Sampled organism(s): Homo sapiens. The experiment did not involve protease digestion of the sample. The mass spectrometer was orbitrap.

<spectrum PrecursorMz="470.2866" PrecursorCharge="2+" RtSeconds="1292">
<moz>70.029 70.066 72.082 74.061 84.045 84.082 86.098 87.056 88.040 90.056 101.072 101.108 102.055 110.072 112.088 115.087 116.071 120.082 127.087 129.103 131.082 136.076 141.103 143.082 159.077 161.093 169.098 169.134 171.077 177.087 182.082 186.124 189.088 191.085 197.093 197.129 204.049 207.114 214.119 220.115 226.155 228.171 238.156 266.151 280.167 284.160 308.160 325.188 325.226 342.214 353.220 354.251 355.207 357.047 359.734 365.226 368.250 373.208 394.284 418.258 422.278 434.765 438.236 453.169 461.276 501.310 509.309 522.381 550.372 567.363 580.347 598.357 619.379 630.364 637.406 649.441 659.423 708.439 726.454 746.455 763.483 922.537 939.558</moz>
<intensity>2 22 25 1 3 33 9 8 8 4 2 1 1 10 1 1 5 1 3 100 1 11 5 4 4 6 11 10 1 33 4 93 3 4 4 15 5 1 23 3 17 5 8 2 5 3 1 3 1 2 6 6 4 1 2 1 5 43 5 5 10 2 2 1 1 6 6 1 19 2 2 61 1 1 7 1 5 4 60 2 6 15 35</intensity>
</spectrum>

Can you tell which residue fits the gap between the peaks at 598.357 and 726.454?
Delta = 128.097; match: lysine (K) (residue mass 128.095).

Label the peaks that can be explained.
70.066 -> imm. P, 72.082 -> imm. V, 84.082 -> imm. K-NH3, 87.056 -> a1, 90.056 -> y1, 101.108 -> imm. K, 159.077 -> y2-H2O, 169.134 -> internal PV-CO, 177.087 -> y2, 186.124 -> a2, 197.093 -> b2-NH3, 197.129 -> internal PV, 214.119 -> b2, 226.155 -> internal KP, 228.171 -> internal VK, 266.151 -> internal PVS-H2O, 284.160 -> internal PVS, 325.188 -> b3-NH3, 325.226 -> internal VKP, 342.214 -> b3, 354.251 -> internal KPK, 373.208 -> y4, 422.278 -> internal PKPV, 461.276 -> prec-H2O²⁺, 509.309 -> internal PKPVS, 567.363 -> b5, 580.347 -> y6-H2O, 598.357 -> y6, 708.439 -> y7-H2O, 726.454 -> y7, 746.455 -> b7-NH3, 763.483 -> b7, 939.558 -> prec

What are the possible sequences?
1. NVKPKPVSA [99%]

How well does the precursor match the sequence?
Theory gives m/z 470.2847; the error is then +4.0 ppm.